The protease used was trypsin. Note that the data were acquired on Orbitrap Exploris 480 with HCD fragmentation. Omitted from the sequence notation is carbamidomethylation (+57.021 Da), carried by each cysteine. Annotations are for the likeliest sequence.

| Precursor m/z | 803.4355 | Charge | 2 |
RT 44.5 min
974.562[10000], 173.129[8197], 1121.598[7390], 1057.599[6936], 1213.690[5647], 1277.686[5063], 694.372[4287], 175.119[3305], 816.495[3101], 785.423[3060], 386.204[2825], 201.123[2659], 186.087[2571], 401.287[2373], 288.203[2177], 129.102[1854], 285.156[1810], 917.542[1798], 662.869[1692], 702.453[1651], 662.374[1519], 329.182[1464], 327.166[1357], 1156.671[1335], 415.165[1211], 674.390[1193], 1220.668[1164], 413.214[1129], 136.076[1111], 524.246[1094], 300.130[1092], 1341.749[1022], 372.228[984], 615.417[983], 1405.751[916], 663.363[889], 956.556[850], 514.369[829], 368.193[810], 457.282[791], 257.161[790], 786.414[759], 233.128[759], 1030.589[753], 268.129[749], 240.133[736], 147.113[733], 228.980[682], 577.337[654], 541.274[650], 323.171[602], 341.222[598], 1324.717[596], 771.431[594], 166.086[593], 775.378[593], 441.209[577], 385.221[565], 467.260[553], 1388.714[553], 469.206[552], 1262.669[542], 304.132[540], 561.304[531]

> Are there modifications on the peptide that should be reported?
Yes. Mods: oxidation on M6.

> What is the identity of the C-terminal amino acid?
Arginine, symbol R.

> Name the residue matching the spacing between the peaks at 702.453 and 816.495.
Peak-to-peak difference 114.042; matches asparagine (N), residue mass 114.043.

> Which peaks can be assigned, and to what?
m/z 175.119: y1 +R
m/z 288.203: y2 +L
m/z 401.287: y3 +I
m/z 514.369: y4 +I
m/z 615.417: y5 +T
m/z 702.453: y6 +S
m/z 816.495: y7 +N
m/z 917.542: y8 +T
m/z 974.562: y9 +G
m/z 1121.598: y10 +M(ox)
m/z 561.304: y10++
m/z 1220.668: y11 +V
m/z 1277.686: y12 +G
m/z 1405.751: y13 +Q
m/z 201.123: b2 +SI
m/z 329.182: b3 +Q
m/z 386.204: b4 +G
m/z 956.556: y9-H2O
m/z 1057.599: y10-CH4SO
m/z 1156.671: y11-CH4SO
m/z 1213.690: y12-CH4SO
m/z 1341.749: y13-CH4SO
m/z 1388.714: y13-NH3
m/z 694.372: y13-H2O++
m/z 368.193: b4-H2O
m/z 467.260: b5-H2O
m/z 173.129: a2
m/z 771.431: p-CH4SO++
m/z 186.087: int QG
m/z 285.156: int QGV
m/z 304.132: int GVM(ox)

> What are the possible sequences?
{"SIQGVM(ox)GTNSTIILR": "near certain"}

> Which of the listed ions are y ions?
y1, y2, y3, y4, y5, y6, y7, y8, y9, y10, y11, y12 and y13.

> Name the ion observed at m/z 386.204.
m/z 386.204 corresponds to b4, i.e. the first 4 residues (SIQG), charge 1+.

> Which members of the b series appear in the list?
b2, b3 and b4.